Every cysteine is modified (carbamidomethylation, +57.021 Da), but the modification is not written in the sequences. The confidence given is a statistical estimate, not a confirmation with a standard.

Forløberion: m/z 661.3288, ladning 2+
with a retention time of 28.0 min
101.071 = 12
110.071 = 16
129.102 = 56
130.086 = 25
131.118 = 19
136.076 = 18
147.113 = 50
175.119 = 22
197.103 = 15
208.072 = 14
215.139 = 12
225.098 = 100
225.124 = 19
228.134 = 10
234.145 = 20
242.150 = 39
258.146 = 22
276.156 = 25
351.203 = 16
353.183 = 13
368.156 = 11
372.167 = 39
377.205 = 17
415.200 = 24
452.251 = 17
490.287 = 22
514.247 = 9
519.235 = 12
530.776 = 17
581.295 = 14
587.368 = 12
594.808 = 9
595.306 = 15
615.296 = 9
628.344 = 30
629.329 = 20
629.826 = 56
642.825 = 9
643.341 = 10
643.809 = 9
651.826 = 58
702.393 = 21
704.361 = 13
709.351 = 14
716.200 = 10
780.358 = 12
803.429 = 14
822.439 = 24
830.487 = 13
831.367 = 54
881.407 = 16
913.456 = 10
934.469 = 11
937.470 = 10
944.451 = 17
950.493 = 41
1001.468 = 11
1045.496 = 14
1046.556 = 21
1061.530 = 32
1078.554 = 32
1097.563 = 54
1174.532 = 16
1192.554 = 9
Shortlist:
* SHFFVQNDLSK [0.99]
Modified residues: none; Calculated mass: 1320.6463 Da; Error: -2.4 ppm; Bonds covered: 6 of 10; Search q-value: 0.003; Order not fixed by the main ion series: S1-H2, Q6-L9
What each peak is:
101.071 = 12 [imm(Q)]
110.071 = 16 [imm(H)]
129.102 = 56 [y1-H2O]
130.086 = 25 [y1-NH3]
131.118 = 19 [n/a]
136.076 = 18 [n/a]
147.113 = 50 [y1]
175.119 = 22 [n/a]
197.103 = 15 [a2]
208.072 = 14 [n/a]
215.139 = 12 [n/a]
225.098 = 100 [b2]
225.124 = 19 [n/a]
228.134 = 10 [n/a]
234.145 = 20 [y2]
242.150 = 39 [n/a]
258.146 = 22 [n/a]
276.156 = 25 [n/a]
351.203 = 16 [n/a]
353.183 = 13 [n/a]
368.156 = 11 [n/a]
372.167 = 39 [b3]
377.205 = 17 [n/a]
415.200 = 24 [n/a]
452.251 = 17 [n/a]
490.287 = 22 [n/a]
514.247 = 9 [n/a]
519.235 = 12 [b4]
530.776 = 17 [n/a]
581.295 = 14 [n/a]
587.368 = 12 [n/a]
594.808 = 9 [n/a]
595.306 = 15 [n/a]
615.296 = 9 [n/a]
628.344 = 30 [n/a]
629.329 = 20 [n/a]
629.826 = 56 [n/a]
642.825 = 9 [n/a]
643.341 = 10 [n/a]
643.809 = 9 [n/a]
651.826 = 58 [n/a]
702.393 = 21 [n/a]
704.361 = 13 [y6]
709.351 = 14 [n/a]
716.200 = 10 [n/a]
780.358 = 12 [n/a]
803.429 = 14 [y7]
822.439 = 24 [n/a]
830.487 = 13 [n/a]
831.367 = 54 [n/a]
881.407 = 16 [n/a]
913.456 = 10 [n/a]
934.469 = 11 [n/a]
937.470 = 10 [n/a]
944.451 = 17 [n/a]
950.493 = 41 [y8]
1001.468 = 11 [n/a]
1045.496 = 14 [n/a]
1046.556 = 21 [n/a]
1061.530 = 32 [n/a]
1078.554 = 32 [n/a]
1097.563 = 54 [y9]
1174.532 = 16 [n/a]
1192.554 = 9 [n/a]

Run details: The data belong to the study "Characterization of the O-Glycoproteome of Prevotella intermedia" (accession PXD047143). Organism(s): Prevotella intermedia ATCC 25611 = DSM 20706. Sample conditions: strain: ATCC 25611. Cleavage enzyme: trypsin. The data come from Orbitrap Fusion Lumos.